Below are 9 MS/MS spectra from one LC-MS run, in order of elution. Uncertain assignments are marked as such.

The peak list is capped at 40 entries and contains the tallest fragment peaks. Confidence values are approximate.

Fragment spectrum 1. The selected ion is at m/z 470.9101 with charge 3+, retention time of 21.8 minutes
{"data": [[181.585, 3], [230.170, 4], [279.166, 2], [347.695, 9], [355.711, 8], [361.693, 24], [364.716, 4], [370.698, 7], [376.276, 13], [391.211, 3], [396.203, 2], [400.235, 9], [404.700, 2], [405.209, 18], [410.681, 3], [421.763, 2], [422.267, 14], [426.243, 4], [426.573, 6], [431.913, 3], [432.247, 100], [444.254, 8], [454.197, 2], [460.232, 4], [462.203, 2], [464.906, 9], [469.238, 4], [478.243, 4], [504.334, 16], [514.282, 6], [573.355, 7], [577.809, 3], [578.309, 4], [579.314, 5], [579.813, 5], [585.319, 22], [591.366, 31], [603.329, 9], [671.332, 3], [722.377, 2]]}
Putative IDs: {"(tmt)-SGASAHS(ph)QK(tmt)": "possible", "(tmt)-SGAS(ph)AHSQK(tmt)": "unlikely", "(tmt)-S(ph)GASAHSQK(tmt)": "unlikely"}
Positional isomers that this scan does not fully resolve.
Interpreted peaks (top candidate):
intact tag	230.17
y4-H3PO4^2	355.71
b6-H2O^2	361.69
b6^2	370.70
y1	376.28
y4^2	404.70
b7-H3PO4^2	405.21
b7^2	454.20
p-H2O^3	464.91
b8-H3PO4^2	469.24
y2	504.33
b4-H2O	514.28
y3-H3PO4	573.36
b5-H2O	585.32
b5	603.33
y3	671.33
b6-H2O	722.38

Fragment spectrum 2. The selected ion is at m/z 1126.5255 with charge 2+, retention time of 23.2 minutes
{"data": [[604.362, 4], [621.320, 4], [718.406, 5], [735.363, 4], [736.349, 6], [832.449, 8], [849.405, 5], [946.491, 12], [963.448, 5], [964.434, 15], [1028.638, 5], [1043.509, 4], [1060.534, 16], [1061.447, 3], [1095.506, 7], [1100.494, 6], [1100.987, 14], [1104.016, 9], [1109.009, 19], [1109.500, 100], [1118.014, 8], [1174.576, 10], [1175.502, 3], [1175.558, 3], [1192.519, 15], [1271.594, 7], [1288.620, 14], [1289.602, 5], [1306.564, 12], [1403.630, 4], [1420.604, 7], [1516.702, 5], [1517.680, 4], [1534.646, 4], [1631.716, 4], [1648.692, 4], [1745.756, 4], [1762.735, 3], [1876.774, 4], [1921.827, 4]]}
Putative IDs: none found

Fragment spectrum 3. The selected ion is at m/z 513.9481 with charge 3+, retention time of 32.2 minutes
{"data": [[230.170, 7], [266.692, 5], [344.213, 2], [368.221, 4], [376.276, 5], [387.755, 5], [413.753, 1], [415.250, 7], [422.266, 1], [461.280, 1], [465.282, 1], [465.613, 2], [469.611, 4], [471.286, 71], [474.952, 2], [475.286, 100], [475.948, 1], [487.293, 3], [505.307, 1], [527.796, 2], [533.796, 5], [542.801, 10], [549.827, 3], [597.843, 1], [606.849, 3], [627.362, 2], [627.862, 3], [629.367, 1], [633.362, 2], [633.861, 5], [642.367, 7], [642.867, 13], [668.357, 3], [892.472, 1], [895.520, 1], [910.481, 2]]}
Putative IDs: {"(tmt)-NAPSS(ph)IERK(tmt)": "probable", "(tmt)-NAPS(ph)SIERK(tmt)": "unlikely"}
Positional isomers that this scan does not fully resolve.
Interpreted peaks (top candidate):
intact tag	230.17
y2^2	266.69
b1	344.21
y1	376.28
y4^2	387.76
b2	415.25
y5-H3PO4^2	422.27
b8-H3PO4^2	533.80
y8-H3PO4^2	549.83
b5-H3PO4	668.36
b7-H3PO4	910.48

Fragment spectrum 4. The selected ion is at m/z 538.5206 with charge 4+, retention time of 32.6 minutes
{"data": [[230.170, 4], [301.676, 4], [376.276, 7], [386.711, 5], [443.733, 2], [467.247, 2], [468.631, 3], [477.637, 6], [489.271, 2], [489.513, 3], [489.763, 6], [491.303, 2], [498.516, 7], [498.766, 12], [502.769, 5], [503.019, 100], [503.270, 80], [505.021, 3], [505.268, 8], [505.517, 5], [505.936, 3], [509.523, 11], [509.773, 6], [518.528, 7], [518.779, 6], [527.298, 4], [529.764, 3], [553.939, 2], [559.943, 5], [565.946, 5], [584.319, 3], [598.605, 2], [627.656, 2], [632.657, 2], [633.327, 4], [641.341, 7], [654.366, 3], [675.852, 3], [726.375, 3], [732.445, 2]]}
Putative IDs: {"(tmt)-TRDTS(ph)NNGVSRYDK(tmt)": "probable"}
Interpreted peaks:
intact tag	230.17
b3^2	301.68
y1	376.28
b5-H3PO4^2	386.71
b6-H3PO4^2	443.73
y2	491.30
y7-NH3^2	518.78
y7^2	527.30
y8^2	584.32
y9^2	641.34
y3	654.37
y10-H3PO4^2	675.85
y11-H3PO4^2	726.38

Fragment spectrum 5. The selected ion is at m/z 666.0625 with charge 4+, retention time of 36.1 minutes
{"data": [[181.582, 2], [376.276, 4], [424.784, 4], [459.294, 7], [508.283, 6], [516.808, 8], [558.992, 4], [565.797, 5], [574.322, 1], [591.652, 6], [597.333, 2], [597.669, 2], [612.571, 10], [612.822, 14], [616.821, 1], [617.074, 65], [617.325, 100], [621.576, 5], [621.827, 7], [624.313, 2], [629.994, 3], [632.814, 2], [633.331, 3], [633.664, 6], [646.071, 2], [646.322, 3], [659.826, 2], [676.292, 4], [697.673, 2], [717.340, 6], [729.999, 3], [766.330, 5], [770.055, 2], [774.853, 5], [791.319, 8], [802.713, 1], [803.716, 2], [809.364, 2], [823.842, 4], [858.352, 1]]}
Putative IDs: {"(tmt)-NGC(cam)DDTK(tmt)S(ph)DDS(ph)K(tmt)DK(tmt)": "likely", "(tmt)-NGC(cam)DDT(ph)K(tmt)SDDS(ph)K(tmt)DK(tmt)": "unlikely"}
Positional isomers that this scan does not fully resolve.
Interpreted peaks (top candidate):
y1	376.28
y3^2	424.78
y4-H3PO4^2	459.29
y4^2	508.28
y5-H3PO4^2	516.81
y5^2	565.80
y6-H3PO4^2	574.32
y9^3	624.31
b8-H3PO4^2	659.83
b4	676.29
b9-H3PO4^2	717.34
b9^2	766.33
b10-H3PO4^2	774.85
b5	791.32
b10^2	823.84
b11-H3PO4^2	858.35

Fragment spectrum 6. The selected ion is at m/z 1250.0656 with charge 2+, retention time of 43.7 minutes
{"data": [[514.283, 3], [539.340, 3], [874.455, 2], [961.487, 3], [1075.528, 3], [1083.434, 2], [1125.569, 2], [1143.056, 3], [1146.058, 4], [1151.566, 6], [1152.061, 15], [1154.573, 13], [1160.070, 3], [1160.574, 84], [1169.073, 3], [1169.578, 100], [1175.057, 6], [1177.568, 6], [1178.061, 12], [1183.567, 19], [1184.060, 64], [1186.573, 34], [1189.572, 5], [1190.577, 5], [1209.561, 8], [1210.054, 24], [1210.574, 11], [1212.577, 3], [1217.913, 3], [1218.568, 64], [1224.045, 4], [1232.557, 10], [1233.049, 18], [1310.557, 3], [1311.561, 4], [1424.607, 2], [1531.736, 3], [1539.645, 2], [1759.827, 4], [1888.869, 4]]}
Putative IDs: {"(tmt)-QSS(ph)ENNNNINNSSTM(ox)YK(tmt)": "possible", "(tmt)-QS(ph)SENNNNINNSSTM(ox)YK(tmt)": "possible"}
Positional isomers that this scan does not fully resolve.
Interpreted peaks (top candidate):
b3-H3PO4	514.28
y2	539.34
y5	874.46
y6	961.49
y7	1075.53
b7	1083.43
y8-CH4SO	1125.57
y8	1189.57
y8 iso1	1190.58
b9-H3PO4	1212.58
b9	1310.56
b9 iso1	1311.56
b10	1424.61

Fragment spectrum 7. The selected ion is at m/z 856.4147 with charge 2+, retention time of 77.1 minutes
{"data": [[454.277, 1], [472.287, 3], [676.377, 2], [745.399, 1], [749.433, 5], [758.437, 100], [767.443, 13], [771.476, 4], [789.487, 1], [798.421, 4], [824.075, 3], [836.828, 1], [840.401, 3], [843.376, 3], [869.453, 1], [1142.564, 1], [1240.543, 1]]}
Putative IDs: {"(tmt)-S(ph)K(tmt)DS(ph)GFPSIR": "probable"}
Interpreted peaks:
y4-H2O	454.28
y4	472.29
y6	676.38
y7-H3PO4	745.40
b3-H3PO4	771.48
y7	843.38
b3	869.45
b6-H3PO4	1142.56
b6	1240.54

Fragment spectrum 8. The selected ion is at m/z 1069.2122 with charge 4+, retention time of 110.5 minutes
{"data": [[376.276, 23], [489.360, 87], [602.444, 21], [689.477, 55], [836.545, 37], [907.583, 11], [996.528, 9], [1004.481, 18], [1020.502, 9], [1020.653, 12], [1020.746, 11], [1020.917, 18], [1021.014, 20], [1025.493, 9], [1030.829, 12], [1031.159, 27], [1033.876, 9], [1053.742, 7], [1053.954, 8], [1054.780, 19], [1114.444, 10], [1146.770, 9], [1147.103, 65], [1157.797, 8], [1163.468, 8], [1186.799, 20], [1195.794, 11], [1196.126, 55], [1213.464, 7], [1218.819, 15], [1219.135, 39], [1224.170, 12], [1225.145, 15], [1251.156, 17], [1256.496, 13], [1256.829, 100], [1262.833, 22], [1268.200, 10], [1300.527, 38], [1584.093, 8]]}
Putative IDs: {"(tmt)-YHDFEGDEENYNTSERDENSM(ox)YDS(ph)NAFSIIK(tmt)": "unlikely", "(tmt)-YHDFEGDEENYNTSERDENS(ph)M(ox)YDSNAFSIIK(tmt)": "unlikely", "(tmt)-YHDFEGDEENYNTS(ph)ERDENSM(ox)YDSNAFSIIK(tmt)": "unlikely", "(tmt)-YHDFEGDEENYNT(ph)SERDENSM(ox)YDSNAFSIIK(tmt)": "unlikely"}
Positional isomers that this scan does not fully resolve.
Interpreted peaks (top candidate):
y1	376.28
y2	489.36
y3	602.44
y4	689.48
y5	836.55
y6	907.58
b26^3	1146.77
b27^3	1195.79

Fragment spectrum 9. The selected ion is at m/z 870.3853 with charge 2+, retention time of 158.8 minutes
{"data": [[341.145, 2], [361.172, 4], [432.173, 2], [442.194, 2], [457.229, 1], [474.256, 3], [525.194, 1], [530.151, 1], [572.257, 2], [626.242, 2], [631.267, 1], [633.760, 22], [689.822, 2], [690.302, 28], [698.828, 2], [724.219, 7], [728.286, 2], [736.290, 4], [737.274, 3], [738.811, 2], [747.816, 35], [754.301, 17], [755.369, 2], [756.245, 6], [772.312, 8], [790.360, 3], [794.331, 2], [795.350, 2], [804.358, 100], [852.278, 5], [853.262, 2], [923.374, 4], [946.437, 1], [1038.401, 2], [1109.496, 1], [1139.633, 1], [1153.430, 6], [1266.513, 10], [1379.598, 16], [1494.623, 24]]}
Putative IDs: {"(tmt)-S(ph)SFYEDDLLDIN": "likely", "(tmt)-SS(ph)FYEDDLLDIN": "unlikely"}
Positional isomers that this scan does not fully resolve.
Interpreted peaks (top candidate):
y3	361.17
y4-NH3	457.23
y4	474.26
b3	631.27
b4	794.33
b5	923.37
y8	946.44
b6	1038.40
y9	1109.50
b7	1153.43
b8	1266.51
b9	1379.60
b10	1494.62

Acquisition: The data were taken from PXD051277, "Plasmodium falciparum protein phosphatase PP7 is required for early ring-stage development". Origin (species): Plasmodium falciparum 3D7. Sample conditions: strain: 3D7 DiCre PP7-HA:loxP; material: schizonts (saponin-lysed parasite pellet); medium: RPMI 1640 with Albumax II in human erythrocytes; extract: SMOAC phosphopeptide enrichment, basic reversed-phase fractionation; tmt channels: vehicle (DMSO) vs rapamycin-induced PP7 disruption, 5 each; fraction: fraction 4. Proteins were subjected to digestion with trypsin. Acquisition details: instrument Orbitrap Eclipse, fragmentation CID.